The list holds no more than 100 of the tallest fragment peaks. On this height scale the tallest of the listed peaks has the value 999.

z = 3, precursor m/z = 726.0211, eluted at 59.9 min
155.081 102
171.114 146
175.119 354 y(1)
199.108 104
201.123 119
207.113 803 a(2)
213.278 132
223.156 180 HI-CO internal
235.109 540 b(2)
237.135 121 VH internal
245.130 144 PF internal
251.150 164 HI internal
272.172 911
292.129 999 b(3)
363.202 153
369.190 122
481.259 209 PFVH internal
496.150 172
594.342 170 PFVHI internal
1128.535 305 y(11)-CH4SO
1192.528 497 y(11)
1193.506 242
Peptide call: SFGVPFVHIPSGDKAAM[Oxidation]EDR (60%)

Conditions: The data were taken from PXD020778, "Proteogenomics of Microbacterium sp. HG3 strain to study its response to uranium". The analysed material came from Microbacterium sp. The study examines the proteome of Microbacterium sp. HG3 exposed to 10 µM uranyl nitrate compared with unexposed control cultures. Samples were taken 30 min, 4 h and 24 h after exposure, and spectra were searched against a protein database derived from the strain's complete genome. The sample: strain: HG3. The peptides come from proteins digested with trypsin. The experiment used Q Exactive HF as its mass spectrometer.